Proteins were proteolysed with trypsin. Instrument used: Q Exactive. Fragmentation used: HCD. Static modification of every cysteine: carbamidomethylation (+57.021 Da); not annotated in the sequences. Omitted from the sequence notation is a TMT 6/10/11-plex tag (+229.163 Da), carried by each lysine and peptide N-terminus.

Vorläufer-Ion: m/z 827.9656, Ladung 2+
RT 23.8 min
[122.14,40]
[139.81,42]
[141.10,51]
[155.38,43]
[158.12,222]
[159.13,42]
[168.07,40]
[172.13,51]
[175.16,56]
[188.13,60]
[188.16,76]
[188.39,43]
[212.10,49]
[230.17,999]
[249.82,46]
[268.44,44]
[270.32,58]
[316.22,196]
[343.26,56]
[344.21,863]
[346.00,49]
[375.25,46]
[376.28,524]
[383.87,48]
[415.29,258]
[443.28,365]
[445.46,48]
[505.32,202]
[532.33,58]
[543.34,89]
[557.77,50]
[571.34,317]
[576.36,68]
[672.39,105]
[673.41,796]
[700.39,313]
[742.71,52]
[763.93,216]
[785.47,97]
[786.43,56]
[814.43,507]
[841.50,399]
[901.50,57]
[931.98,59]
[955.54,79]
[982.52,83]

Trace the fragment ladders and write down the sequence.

The precursor, m/z 827.9656 with charge state 2+, has neutral mass 1653.917 Da.

y series read C-terminus first; origin at water plus a proton (19.018):
y1 376.28: +357.26 = K(+229.16)
y2 505.32: +129.04 = E
y3 576.36: +71.04 = A
y4 673.41: +97.05 = P
y6 841.50: +168.09 = maybe A + P; order not shown
y7 955.54: +114.04 = N
Between the last y ion and the whole peptide (MH+): 699.38 = a gap that this step does not resolve

b ladder as read from the N-terminus, with a proton (1.007) as the base:
b1 344.21: +343.20 = N with the terminal +229.16
b2 443.28: +99.07 = V
b3 571.34: +128.06 = Q
b4 700.39: +129.05 = E
b5 814.43: +114.04 = N
b7 982.52: +168.09 = maybe A + P; order not shown

Putting the steps together: NVQEN[168.09]PAEK. This is not a full sequence.

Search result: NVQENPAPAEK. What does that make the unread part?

The gap of 168.09 is PA, calculated 168.090.
Calculated mass 1653.909 Da; observed 1653.917 Da.

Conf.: 0.99
Peaks accounted for: y1 (376.28), y2 (505.32), y3 (576.36), y4 (673.41), y6 (841.50), y7 (955.54), b1 (344.21), b2 (443.28), b3 (571.34), b4 (700.39), b5 (814.43), b7 (982.52), a1 (316.22), a2 (415.29), a3 (543.34), a4 (672.39), a5 (786.43), internal-NP (212.10), tag ion (230.17)